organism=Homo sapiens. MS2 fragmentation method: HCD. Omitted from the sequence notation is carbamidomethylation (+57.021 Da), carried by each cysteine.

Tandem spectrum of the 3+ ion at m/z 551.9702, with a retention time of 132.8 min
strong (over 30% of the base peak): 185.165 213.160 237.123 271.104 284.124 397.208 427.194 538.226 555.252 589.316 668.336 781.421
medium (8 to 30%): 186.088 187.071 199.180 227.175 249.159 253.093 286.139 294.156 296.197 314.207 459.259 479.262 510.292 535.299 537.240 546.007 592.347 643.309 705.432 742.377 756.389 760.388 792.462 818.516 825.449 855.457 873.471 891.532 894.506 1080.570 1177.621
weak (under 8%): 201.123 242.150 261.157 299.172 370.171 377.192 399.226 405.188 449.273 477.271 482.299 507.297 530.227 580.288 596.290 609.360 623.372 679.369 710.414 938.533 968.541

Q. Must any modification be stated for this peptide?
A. No, nothing to report.

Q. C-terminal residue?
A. Aspartate [D].

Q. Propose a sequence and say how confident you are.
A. IVTYPGELLLQGVHD (prob. 0.99)

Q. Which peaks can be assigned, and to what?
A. {"a2": 185.17, "int QG": 186.09, "int GE": 187.07, "int LL-CO": 199.18, "int VT": 201.12, "b2": 213.16, "int LL": 227.18, "int LQ": 242.15, "y2-H2O": 253.09, "y2": 271.10, "int PGE": 284.12, "int GVH": 294.16, "b3-H2O": 296.20, "int LQG": 299.17, "b3": 314.21, "y3": 370.17, "int PGEL": 397.21, "y4": 427.19, "a4": 449.27, "b4-H2O": 459.26, "b4": 477.27, "int PGELL": 510.29, "y5-H2O": 537.24, "y5-NH3": 538.23, "y5": 555.25, "y11²⁺": 589.32, "int PGELLL": 623.37, "y6": 668.34, "b7-H2O": 742.38, "b7": 760.39, "y7": 781.42, "b8-H2O": 855.46, "b8": 873.47, "y8": 894.51, "b9-H2O": 968.54, "y10": 1080.57, "y11": 1177.62}